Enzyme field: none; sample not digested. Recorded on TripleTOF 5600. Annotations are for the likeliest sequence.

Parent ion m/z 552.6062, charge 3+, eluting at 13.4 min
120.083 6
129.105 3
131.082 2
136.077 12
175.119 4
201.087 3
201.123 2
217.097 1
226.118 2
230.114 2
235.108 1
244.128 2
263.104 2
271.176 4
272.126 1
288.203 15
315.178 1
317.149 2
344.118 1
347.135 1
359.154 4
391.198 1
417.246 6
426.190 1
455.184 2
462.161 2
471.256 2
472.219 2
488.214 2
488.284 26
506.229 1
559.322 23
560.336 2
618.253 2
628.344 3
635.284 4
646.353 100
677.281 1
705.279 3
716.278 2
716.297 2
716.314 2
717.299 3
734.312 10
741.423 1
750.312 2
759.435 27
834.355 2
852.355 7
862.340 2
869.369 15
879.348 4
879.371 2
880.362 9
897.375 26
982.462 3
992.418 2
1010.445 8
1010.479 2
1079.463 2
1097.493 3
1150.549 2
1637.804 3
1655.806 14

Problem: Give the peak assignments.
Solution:
ion	m/z
y1	175.119
y2	288.203
y3	417.246
y4	488.284
y5	559.322
y6	646.353
y7	759.435
b2	263.104
b3	391.198
b4	506.229
b7	734.312
b8	897.375
b10	1097.493
y2-17	271.176
y4-17	471.256
y6-18	628.344
y7-18	741.423
b4-18	488.214
b7-18	716.297
b8-18	879.371
a2	235.108
p	1655.806
int(AE)	201.087
int(IS)	201.123
int(SAA)	230.114
int(DK)	244.128
int(AAE)	272.126
int(DGNG)	344.118
int(DKD)	359.154
immonium F	120.083
immonium Y	136.077

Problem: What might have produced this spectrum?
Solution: FDKDGNGYISAAELR - 99%

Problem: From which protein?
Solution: Calmodulin-1 (CALM1, P0DP23), residues 93 to 107.

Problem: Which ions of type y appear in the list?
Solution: y1, y2, y3, y4, y5, y6 and y7.

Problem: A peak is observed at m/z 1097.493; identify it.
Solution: Peak m/z 1097.493 -> b10: the first 10 residues (FDKDGNGYIS), charge 1+.